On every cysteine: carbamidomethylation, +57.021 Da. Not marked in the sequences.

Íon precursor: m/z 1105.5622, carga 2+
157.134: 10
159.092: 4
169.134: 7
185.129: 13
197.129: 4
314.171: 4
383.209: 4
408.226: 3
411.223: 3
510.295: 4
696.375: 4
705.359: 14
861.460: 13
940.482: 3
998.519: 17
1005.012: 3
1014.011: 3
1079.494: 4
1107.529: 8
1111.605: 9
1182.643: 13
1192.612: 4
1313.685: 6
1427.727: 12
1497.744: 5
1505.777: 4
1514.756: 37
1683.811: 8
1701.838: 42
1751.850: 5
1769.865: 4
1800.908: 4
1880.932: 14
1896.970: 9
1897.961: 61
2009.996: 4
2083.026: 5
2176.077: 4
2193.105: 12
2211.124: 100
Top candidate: ALEPVWSNMALHRPAEFNK
Confidence: 0.99
Modifications: none; Chemical formula: C100H152N28O27S; Mass error: -0.2 ppm; Explained intensity: 42%; Protein match: Coproheme decarboxylase (cld, A0ABY3YWL2); Position in protein: 107-125; Taxon: Streptomyces rimosus; Observed mass: 2209.110 Da; Residues the ladder does not order: A1-L2, P14-E16, F17-K19
Annotation:
157.134: 10 <a2>
159.092: 4 <W immonium>
169.134: 7 <int(PV-CO)>
185.129: 13 <b2>
197.129: 4 <int(PV)>
314.171: 4 <b3>
383.209: 4 <int(PVW)>
408.226: 3 <y3>
411.223: 3 <b4>
510.295: 4 <b5>
696.375: 4 <b6>
705.359: 14 <y6>
861.460: 13 <y7>
940.482: 3 <?>
998.519: 17 <y8>
1005.012: 3 <?>
1014.011: 3 <?>
1079.494: 4 <?>
1107.529: 8 <?>
1111.605: 9 <y9>
1182.643: 13 <y10>
1192.612: 4 <?>
1313.685: 6 <y11>
1427.727: 12 <y12>
1497.744: 5 <y13-NH3>
1505.777: 4 <b13>
1514.756: 37 <y13>
1683.811: 8 <y14-NH3>
1701.838: 42 <?>
1751.850: 5 <?>
1769.865: 4 <?>
1800.908: 4 <?>
1880.932: 14 <?>
1896.970: 9 <y16>
1897.961: 61 <?>
2009.996: 4 <?>
2083.026: 5 <?>
2176.077: 4 <?>
2193.105: 12 <?>
2211.124: 100 <?>

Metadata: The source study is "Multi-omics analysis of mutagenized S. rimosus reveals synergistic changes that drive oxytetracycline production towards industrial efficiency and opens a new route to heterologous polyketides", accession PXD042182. The sample material stems from Streptomyces rimosus subsp. rimosus. Conditions of this sample: material: cells. Peptides were generated by digestion with trypsin. Instrument used: Q Exactive HF. The peak lists were processed by MaxQuant, which moves fragments of known charge to their 1+ m/z.